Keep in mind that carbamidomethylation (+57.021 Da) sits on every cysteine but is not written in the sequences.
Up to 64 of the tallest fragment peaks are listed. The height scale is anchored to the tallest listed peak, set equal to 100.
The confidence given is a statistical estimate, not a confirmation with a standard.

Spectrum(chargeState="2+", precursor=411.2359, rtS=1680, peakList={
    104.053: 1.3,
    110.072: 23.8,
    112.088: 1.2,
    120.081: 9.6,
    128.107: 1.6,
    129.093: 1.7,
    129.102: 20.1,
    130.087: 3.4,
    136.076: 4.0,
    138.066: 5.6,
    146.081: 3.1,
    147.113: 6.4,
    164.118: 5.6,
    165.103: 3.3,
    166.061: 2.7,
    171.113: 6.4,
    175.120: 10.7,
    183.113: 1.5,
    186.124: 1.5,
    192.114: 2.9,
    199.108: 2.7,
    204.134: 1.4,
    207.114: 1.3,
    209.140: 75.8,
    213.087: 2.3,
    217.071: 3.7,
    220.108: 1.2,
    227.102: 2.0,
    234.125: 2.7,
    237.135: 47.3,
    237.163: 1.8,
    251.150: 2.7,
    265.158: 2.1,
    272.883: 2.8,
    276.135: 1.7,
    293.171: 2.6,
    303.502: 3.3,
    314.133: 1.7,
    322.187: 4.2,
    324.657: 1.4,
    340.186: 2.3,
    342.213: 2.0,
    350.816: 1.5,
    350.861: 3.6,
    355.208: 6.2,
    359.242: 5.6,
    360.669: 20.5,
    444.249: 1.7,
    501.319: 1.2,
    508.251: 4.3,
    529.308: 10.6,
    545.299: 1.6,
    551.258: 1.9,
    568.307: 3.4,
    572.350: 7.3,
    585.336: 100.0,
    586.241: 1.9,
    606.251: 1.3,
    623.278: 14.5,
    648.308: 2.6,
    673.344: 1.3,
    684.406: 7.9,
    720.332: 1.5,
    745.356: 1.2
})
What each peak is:
  175.120 y1+ +R
  359.242 y3+ +LA
  585.336 y5+ +PE
  293.171 y5++
  684.406 y6+ +V
  237.135 b2+ +HV
  342.213 y3-NH3+
  568.307 y5-NH3+
  209.140 a2+
  227.102 internal-PE
  340.186 internal-PEL
  110.072 imm H
  112.088 imm R-NH3
Sequences that fit: {"HVPELAR": "moderate"}
Probably mixed in: TPDGEFR/2 at m/z 411.19, with b2+ 199.108, b3+ 314.133, y2+ 322.187, y4+ 508.251, y5+ 623.278, y6+ 720.332

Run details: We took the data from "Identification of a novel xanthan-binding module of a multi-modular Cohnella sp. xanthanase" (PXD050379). The sample was obtained from Cohnella sp. The enzyme used for digestion was trypsin. The measurements used Q Exactive HF as the mass spectrometer and HCD for fragmentation.